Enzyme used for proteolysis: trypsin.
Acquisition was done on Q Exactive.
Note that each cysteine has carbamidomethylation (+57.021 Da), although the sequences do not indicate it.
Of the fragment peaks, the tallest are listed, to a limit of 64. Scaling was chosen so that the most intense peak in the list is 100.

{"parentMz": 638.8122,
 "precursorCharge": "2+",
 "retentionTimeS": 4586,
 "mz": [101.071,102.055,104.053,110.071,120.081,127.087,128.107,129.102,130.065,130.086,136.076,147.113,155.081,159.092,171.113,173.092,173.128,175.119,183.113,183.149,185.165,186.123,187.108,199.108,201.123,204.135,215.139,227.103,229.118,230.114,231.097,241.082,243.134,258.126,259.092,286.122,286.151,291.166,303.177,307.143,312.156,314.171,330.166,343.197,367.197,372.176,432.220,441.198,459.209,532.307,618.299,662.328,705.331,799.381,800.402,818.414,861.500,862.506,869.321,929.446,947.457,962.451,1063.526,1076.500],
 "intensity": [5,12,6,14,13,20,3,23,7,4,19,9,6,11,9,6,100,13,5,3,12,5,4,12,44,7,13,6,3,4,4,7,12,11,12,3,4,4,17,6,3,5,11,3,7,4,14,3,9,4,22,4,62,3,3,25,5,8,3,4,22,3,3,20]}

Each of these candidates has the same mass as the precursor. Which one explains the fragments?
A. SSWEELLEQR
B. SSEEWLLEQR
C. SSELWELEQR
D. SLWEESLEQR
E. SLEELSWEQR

Which one? E, SLEELSWEQR.

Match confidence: confident, 99%
Identified fragments:
173.13 → a2
705.33 → y5
201.12 → b2
818.41 → y6
618.30 → y4
947.46 → y7
1076.50 → y8
303.18 → y2
432.22 → y3
175.12 → y1
215.14 → internal-LE-CO
259.09 → internal-EE
102.06 → Imm-E
243.13 → internal-LE
159.09 → Imm-W
330.17 → b3
459.21 → b4
241.08 → internal-EE-H2O
101.07 → Imm-Q
183.11 → b2-H2O
286.15 → y2-NH3
372.18 → internal-LEE
231.10 → internal-EE-CO
929.45 → y7-H2O
441.20 → b4-H2O
312.16 → b3-H2O
800.40 → y6-H2O